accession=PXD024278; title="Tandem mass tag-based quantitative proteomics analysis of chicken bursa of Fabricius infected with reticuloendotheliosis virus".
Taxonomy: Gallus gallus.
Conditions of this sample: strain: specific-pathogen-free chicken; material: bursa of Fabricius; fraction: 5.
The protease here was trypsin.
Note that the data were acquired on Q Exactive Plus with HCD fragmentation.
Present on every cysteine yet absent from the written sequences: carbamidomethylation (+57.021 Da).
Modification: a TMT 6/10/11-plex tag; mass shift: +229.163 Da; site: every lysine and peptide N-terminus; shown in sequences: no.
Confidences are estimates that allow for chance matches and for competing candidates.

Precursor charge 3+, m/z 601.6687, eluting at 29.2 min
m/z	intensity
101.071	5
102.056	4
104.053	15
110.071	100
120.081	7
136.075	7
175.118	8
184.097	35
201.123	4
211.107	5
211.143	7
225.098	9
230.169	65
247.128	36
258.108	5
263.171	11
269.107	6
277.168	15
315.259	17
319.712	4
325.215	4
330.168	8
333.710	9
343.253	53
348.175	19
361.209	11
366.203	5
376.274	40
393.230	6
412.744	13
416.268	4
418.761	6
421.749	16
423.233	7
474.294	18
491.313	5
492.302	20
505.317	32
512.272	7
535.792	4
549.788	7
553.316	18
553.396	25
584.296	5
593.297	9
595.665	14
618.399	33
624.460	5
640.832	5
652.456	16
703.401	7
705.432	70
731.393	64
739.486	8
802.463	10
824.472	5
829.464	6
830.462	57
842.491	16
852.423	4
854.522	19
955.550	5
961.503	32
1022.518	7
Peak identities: [(376.274, "y1 +K"), (505.317, "y2 +E"), (618.399, "y3 +L"), (705.432, "y4 +S"), (842.491, "y5 +H"), (421.749, "y5(2+)"), (361.209, "b1 +M"), (474.294, "b2 +I"), (731.393, "b4 +QE"), (830.462, "b5 +V"), (961.503, "b6 +M"), (549.788, "b7(2+) +H"), (593.297, "b8(2+) +S"), (824.472, "y5-H2O"), (412.744, "y5-H2O(2+)"), (584.296, "b8-H2O(2+)"), (640.832, "b9-H2O(2+)"), (703.401, "a4"), (802.463, "a5"), (595.665, "p-H2O(3+)"), (201.123, "int SL"), (225.098, "int HS"), (258.108, "int QE"), (269.107, "int MH"), (330.168, "int SLE"), (101.071, "imm. Q"), (102.056, "imm. E"), (104.053, "imm. M"), (110.071, "imm. H"), (230.169, "tag ion")]
Leading candidate: MIQEVMHSLEK
Confidence in the match: 0.99
Modified residues: only the fixed ones; Calculated monoisotopic mass: 1801.9836 Da; Bonds covered: 9 of 10; Protein's organism: Gallus gallus; Stretches of unproven order: Q3-E4